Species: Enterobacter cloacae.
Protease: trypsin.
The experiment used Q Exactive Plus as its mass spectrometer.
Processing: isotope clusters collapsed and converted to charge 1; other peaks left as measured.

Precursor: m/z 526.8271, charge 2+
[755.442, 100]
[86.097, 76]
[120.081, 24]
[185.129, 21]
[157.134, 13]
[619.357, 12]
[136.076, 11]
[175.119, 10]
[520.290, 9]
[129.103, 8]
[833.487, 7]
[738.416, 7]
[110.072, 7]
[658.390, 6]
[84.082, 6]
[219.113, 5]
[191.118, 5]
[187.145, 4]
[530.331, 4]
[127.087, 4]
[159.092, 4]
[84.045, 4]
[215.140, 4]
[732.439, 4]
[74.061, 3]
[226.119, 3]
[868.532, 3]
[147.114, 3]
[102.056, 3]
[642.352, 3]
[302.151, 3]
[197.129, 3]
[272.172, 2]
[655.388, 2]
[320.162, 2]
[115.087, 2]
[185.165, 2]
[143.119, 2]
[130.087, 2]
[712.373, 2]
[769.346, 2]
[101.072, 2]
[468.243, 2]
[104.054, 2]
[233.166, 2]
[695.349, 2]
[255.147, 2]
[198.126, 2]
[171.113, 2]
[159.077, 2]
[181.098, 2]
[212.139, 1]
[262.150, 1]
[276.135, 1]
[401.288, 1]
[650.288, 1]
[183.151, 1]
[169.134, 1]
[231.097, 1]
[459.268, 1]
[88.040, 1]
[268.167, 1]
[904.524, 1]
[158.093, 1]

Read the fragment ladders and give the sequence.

Precursor m/z 526.8271 at 2+ works out to 1051.640 Da neutral mass.

y ladder (C-terminus first), start = water + proton (19.018):
y1 175.119: +156.101 = R
y3 401.288: +226.169 = tentatively L/I + L/I
y4 530.331: +129.043 = E
y5 658.390: +128.059 = Q
y6 755.442: +97.052 = P
y7 868.532: +113.090 = L/I
Mass difference, last y ion to MH+: 184.11 = a gap that fits A + L/I (order open)

Reading, N- to C-terminus: [184.11 Da]LPQE[226.169 Da]R (unresolved stretches are given as masses). L = Leu or Ile.

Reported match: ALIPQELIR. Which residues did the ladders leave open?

184.11 Da is AL, whose residues add up to 184.121.
226.169 Da is LI, whose residues add up to 226.168.
The whole peptide comes to 1051.639 Da, against 1051.640 measured.

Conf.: 99%
Labelled peaks: 84.045 [E-H2O immonium] | 86.097 [L/I immonium] | 101.072 [Q immonium] | 102.056 [E immonium] | 157.134 [a2+] | 158.093 [y1-NH3+] | 175.119 [y1+] | 185.129 [b2+] | 198.126 [internal PQ-CO] | 226.119 [internal PQ] | 401.288 [y3+] | 468.243 [internal IPQE] | 530.331 [y4+] | 658.390 [y5+] | 738.416 [y6-NH3+] | 755.442 [y6+] | 868.532 [y7+]